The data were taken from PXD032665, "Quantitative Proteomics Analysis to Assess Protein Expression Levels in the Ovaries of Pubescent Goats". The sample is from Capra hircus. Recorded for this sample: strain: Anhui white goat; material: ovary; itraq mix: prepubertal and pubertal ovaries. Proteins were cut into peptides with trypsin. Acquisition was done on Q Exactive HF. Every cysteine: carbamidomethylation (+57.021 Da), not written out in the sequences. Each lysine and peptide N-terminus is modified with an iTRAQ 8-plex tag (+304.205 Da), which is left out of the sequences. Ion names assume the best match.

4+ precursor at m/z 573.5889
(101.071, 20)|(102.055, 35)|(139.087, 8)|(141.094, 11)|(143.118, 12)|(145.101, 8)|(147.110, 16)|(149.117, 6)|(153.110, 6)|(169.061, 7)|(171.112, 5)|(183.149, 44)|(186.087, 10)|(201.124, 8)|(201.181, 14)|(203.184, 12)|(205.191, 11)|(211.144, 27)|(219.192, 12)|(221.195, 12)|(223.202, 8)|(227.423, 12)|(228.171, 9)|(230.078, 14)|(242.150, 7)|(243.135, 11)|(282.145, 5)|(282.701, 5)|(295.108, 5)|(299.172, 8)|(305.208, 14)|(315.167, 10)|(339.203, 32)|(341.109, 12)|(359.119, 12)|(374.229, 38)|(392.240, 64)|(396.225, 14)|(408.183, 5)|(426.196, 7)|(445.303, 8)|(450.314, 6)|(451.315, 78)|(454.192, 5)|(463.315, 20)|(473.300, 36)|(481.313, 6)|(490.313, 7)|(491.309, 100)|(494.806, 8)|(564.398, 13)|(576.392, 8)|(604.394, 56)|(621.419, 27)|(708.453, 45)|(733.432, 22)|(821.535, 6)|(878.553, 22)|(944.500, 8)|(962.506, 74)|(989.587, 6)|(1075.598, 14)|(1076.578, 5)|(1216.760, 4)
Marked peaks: y1 at 451.32; y2 at 564.40; y2++ at 282.70; y3 at 621.42; y4 at 708.45; y5 at 821.54; y6 at 878.55; y9 at 1216.76; b1 at 392.24; b2 at 491.31; b3 at 604.39; b4 at 733.43; b7 at 962.51; b8 at 1075.60; y7-NH3 at 989.59; y7-H2O++ at 494.81; b2-H2O at 473.30; b7-H2O at 944.50; a2 at 463.32; a3 at 576.39; internal GL-CO at 143.12; internal GL at 171.11; internal IP-CO at 183.15; internal QG at 186.09; internal LS at 201.12; internal IP at 211.14; internal LQ at 242.15; internal EGGD at 359.12; imm(Q) at 101.07; imm(E) at 102.06; whole tag at 305.21
Best hit: SVLEGGDIPLQGLSGLK - 0.99
Modified residues: only the fixed ones | Intensity explained: 70% | Backbone bonds with an ion: 12 of 16 | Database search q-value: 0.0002 | Measured neutral mass: 2290.326 Da | Residues whose order the peaks leave open: G5-D7, P9-Q11